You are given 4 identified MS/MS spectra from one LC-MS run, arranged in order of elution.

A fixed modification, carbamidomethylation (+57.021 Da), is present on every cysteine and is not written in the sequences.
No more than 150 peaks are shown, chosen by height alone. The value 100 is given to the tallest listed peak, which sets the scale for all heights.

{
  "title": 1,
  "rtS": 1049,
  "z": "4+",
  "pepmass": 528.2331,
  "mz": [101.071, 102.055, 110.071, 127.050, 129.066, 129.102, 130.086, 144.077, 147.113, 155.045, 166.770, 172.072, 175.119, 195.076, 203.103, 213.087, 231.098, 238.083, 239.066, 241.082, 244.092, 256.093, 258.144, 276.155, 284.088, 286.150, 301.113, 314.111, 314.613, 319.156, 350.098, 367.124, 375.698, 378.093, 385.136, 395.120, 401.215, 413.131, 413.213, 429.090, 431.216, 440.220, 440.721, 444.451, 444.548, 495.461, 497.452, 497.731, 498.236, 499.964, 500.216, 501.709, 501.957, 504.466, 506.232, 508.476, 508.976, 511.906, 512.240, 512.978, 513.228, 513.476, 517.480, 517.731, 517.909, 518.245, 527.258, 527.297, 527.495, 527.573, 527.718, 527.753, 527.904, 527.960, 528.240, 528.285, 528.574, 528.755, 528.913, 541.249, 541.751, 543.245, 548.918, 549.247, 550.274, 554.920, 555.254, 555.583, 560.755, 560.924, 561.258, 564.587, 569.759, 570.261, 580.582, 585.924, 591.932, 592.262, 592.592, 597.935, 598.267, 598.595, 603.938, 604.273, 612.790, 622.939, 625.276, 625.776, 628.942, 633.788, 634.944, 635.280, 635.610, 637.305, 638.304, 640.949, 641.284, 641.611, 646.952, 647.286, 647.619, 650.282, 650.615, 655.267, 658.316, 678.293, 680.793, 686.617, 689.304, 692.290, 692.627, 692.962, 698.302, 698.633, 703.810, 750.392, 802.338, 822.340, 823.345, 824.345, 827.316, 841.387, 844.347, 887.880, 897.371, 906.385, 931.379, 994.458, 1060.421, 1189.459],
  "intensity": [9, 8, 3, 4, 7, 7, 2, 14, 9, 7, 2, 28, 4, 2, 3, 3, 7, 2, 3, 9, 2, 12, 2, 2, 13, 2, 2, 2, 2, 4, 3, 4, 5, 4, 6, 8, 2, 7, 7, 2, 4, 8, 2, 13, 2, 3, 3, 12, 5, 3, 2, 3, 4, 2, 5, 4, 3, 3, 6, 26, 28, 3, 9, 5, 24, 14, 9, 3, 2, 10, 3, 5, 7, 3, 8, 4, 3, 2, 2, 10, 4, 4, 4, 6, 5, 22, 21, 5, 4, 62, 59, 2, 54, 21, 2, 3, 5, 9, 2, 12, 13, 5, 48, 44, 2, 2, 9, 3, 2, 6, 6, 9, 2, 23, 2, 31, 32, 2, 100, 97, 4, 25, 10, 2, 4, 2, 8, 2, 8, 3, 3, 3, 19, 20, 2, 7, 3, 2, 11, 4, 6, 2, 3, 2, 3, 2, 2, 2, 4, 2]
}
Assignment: (+43.01)-QEEEREQGSDEISHHEK
Match confidence: high, 99%
Next best: none
Modified residues: carbamylation on the N-terminus
What each peak is: 101.071 -> immonium Q, 102.055 -> immonium E, 110.071 -> immonium H, 129.102 -> y1-H2O+, 130.086 -> y1-NH3+, 144.077 -> a1+, 147.113 -> y1+, 172.072 -> b1+, 258.144 -> y2-H2O+, 276.155 -> y2+, 284.088 -> b2-NH3+, 286.150 -> internal ER, 301.113 -> b2+, 319.156 -> y5++, 375.698 -> y6++, 413.131 -> b3-NH3+, 413.213 -> y3+, 431.216 -> y7-H2O++, 440.220 -> y7++, 440.721 -> y7++ M+1, 497.731 -> y8++, 498.236 -> y8++ M+1, 517.909 -> y13+++, 518.245 -> y13+++ M+1, 541.249 -> y9++, 541.751 -> y9++ M+1, 550.274 -> y4+, 560.755 -> y10-H2O++, 560.924 -> y14+++, 561.258 -> y14+++ M+1, 569.759 -> y10++, 570.261 -> y10++ M+1, 603.938 -> y15+++, 604.273 -> y15+++ M+1, 625.276 -> y11-NH3++, 625.776 -> y11-NH3++ M+1, 633.788 -> y11++, 637.305 -> y5+, 638.304 -> y5+ M+1, 646.952 -> y16+++, 647.286 -> y16+++ M+1, 647.619 -> y16+++ M+2, 655.267 -> b16+++, 689.304 -> y12-H2O++, 750.392 -> y6+, 827.316 -> b6-NH3+, 844.347 -> b6+, 994.458 -> y8+

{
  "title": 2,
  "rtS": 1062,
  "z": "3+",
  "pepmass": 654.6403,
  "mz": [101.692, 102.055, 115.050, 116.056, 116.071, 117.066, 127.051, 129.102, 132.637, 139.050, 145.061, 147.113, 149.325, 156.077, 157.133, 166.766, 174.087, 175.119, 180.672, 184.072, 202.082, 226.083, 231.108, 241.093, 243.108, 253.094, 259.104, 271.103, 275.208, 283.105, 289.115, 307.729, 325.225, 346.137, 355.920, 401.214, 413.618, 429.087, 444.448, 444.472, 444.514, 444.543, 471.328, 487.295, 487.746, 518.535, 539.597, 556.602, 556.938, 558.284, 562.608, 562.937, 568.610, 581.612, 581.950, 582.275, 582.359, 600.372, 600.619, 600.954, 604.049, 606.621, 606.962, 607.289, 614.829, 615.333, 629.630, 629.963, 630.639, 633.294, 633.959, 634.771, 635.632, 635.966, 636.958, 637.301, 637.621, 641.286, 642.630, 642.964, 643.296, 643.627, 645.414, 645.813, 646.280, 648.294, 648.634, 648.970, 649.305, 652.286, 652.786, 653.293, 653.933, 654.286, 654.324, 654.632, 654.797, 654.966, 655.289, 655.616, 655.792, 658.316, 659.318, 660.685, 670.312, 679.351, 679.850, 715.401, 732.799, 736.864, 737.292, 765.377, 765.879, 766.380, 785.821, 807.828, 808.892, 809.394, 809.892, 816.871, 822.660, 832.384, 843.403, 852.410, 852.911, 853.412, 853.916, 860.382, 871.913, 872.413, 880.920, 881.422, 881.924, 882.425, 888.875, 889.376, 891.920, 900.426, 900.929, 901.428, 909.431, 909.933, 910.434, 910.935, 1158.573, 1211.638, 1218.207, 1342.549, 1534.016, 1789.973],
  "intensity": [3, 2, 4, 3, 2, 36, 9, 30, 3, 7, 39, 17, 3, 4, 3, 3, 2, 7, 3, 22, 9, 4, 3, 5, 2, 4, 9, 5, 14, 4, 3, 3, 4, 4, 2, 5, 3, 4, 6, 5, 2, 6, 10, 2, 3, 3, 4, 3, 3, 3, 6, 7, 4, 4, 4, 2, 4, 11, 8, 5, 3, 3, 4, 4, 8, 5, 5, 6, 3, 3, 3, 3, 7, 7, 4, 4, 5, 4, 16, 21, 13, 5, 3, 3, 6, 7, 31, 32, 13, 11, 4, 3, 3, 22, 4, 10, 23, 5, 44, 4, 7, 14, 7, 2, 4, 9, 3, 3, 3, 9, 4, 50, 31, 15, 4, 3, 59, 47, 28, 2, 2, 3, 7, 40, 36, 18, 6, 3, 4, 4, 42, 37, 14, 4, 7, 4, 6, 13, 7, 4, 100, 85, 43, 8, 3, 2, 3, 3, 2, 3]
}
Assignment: GSGGSSGDELREDDEPVKK
Match confidence: high, 99%
Next best: none
Modified residues: none
What each peak is: 102.055 -> immonium E, 115.050 -> internal GG, 117.066 -> a2+, 127.051 -> b2-H2O+, 129.102 -> y1-H2O+, 145.061 -> b2+, 147.113 -> y1+, 174.087 -> a3+, 184.072 -> b3-H2O+, 202.082 -> b3+, 231.108 -> a4+, 241.093 -> b4-H2O+, 259.104 -> b4+, 275.208 -> y2+, 289.115 -> internal SGGS, 325.225 -> internal PVK, 346.137 -> b5+, 471.328 -> y4+, 558.284 -> y9++, 582.359 -> y5-H2O+, 600.372 -> y5+, 606.621 -> y17+++, 614.829 -> y10++, 615.333 -> y10++ M+1, 635.632 -> y18+++, 635.966 -> y18+++ M+1, 648.634 -> precursor-H2O+++, 648.970 -> precursor-H2O+++ M+1, 649.305 -> precursor-H2O+++ M+2, 679.351 -> y11++, 679.850 -> y11++ M+1, 715.401 -> y6+, 736.864 -> y12++, 737.292 -> b15-H2O++, 765.377 -> y13++, 765.879 -> y13++ M+1, 766.380 -> y13++ M+2, 785.821 -> b16-H2O++, 808.892 -> y14++, 809.394 -> y14++ M+1, 809.892 -> y14++ M+2, 843.403 -> y15-H2O++, 852.410 -> y15++, 852.911 -> y15++ M+1, 853.412 -> y15++ M+2, 853.916 -> y15++ M+3, 871.913 -> y16-H2O++, 872.413 -> y16-H2O++ M+1, 880.920 -> y16++, 881.422 -> y16++ M+1, 881.924 -> y16++ M+2, 882.425 -> y16++ M+3, 900.426 -> y17-H2O++, 900.929 -> y17-H2O++ M+1, 901.428 -> y17-H2O++ M+2, 909.431 -> y17++, 909.933 -> y17++ M+1, 910.434 -> y17++ M+2, 910.935 -> y17++ M+3, 1211.638 -> y10-NH3+

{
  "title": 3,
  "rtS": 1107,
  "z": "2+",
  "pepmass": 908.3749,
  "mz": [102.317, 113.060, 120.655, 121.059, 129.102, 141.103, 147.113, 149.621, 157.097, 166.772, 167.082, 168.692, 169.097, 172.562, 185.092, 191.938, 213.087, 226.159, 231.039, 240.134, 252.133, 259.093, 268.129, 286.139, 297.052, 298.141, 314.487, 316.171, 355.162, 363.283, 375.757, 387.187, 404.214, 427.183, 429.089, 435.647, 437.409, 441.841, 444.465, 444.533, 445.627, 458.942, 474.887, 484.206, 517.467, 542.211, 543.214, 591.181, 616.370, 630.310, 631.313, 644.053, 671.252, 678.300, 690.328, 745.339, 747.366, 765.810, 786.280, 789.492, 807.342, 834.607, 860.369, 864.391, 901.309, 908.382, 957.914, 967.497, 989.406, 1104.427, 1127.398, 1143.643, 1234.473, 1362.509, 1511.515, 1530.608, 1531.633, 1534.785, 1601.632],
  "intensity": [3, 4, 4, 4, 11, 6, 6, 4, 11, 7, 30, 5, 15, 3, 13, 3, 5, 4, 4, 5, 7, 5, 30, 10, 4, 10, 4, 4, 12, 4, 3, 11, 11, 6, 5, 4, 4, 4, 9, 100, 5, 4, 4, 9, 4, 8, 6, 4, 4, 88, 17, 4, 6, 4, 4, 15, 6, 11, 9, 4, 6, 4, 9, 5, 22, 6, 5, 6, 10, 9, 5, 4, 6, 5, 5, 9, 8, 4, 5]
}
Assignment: PSTPAEEDEDDPEQEK
Match confidence: high, 99%
Next best: none
Modified residues: none
What each peak is: 129.102 -> y1-H2O+, 147.113 -> y1+, 157.097 -> a2+, 167.082 -> b2-H2O+, 185.092 -> b2+, 268.129 -> b3-H2O+, 286.139 -> b3+, 298.141 -> internal PAE, 355.162 -> internal PEQ, 387.187 -> y3-NH3+, 404.214 -> y3+, 427.183 -> internal PAEE, 484.206 -> internal PEQE, 542.211 -> internal PAEED, 543.214 -> internal PAEED M+1, 630.310 -> y5+, 631.313 -> y5+ M+1, 671.252 -> internal PAEEDE, 745.339 -> y6+, 765.810 -> y13++, 860.369 -> y7+, 989.406 -> y8+, 1104.427 -> y9+, 1362.509 -> y11+, 1530.608 -> y13+

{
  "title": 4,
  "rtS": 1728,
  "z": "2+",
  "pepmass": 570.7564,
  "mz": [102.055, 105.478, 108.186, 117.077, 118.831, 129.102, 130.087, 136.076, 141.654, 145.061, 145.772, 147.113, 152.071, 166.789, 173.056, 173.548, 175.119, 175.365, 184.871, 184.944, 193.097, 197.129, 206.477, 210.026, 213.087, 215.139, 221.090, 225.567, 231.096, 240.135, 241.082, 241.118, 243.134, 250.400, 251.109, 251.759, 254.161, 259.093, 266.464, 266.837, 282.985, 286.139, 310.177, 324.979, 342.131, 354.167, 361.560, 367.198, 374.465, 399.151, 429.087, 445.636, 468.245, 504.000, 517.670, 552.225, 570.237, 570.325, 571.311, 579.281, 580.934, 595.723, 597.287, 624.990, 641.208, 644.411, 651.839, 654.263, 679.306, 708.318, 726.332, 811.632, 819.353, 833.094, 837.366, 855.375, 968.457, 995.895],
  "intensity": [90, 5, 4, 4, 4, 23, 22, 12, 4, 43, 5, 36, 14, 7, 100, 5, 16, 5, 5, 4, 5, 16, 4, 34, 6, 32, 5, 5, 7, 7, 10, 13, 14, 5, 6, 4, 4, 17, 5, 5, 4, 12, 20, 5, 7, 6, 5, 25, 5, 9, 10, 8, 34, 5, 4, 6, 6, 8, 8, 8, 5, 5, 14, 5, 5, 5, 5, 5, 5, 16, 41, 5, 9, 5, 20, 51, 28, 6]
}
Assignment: (+43.01)-ELEEETGYK
Match confidence: high, 99%
Next best: none
Modified residues: carbamylation on the N-terminus
What each peak is: 102.055 -> immonium E, 129.102 -> y1-H2O+, 130.087 -> y1-NH3+, 136.076 -> immonium Y, 145.061 -> a1+, 147.113 -> y1+, 173.056 -> b1+, 193.097 -> internal GY-CO, 213.087 -> internal ET-H2O, 215.139 -> internal LE-CO, 221.090 -> internal GY, 231.096 -> internal ET, 241.082 -> internal EE-H2O, 243.134 -> internal LE, 259.093 -> internal EE, 286.139 -> b2+, 310.177 -> y2+, 367.198 -> y3+, 468.245 -> y4+, 579.281 -> y5-H2O+, 597.287 -> y5+, 708.318 -> y6-H2O+, 726.332 -> y6+, 837.366 -> y7-H2O+, 855.375 -> y7+, 968.457 -> y8+

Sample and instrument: The origin of the sample is Homo sapiens. The sample: clinical group: histologically normal; time: adult; material: adrenal gland; extract: basic reversed-phase peptide fractionation; method: basic reversed-phase fractionation, LTQ Orbitrap Velos; fraction: 17. Proteolysis was carried out with trypsin. The method of fragmentation was HCD.